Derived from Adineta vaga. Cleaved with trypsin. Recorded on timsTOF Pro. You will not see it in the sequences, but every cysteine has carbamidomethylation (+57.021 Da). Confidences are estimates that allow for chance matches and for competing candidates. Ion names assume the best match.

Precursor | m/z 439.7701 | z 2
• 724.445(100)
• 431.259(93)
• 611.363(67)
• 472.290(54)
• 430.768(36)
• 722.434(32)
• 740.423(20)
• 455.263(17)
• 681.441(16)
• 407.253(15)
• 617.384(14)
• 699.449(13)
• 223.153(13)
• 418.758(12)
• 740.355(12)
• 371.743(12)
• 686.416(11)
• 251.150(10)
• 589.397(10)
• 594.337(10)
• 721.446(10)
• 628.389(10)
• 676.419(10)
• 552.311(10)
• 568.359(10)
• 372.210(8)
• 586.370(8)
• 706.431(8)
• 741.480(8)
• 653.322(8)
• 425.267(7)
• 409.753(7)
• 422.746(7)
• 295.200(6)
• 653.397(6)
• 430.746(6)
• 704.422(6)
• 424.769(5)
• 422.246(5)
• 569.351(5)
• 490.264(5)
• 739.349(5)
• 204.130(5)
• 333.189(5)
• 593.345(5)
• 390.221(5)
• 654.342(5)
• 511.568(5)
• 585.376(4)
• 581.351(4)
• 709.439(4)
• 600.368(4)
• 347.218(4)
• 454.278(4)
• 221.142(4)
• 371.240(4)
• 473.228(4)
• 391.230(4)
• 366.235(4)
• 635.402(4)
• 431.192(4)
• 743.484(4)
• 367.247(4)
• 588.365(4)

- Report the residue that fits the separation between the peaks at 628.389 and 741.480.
  The match is leucine or isoleucine (L/I): gap 113.091, residue mass 113.084.

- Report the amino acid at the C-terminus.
  Residue: arginine (R).

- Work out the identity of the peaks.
  223.153 a2+ | 251.150 b2+ | 367.247 internal IRP | 371.240 y6++ | 390.221 b3-NH3+ | 407.253 b3+ | 430.768 prec-H2O++ | 431.259 prec-NH3++ | 454.278 y4-H2O+ | 455.263 y4-NH3+ | 472.290 y4+ | 589.397 a5+ | 600.368 b5-NH3+ | 611.363 y5-NH3+ | 617.384 b5+ | 628.389 y5+ | 686.416 b6-H2O+ | 704.422 b6+ | 724.445 y6-NH3+ | 741.480 y6+

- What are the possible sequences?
  - HIRPISR - probable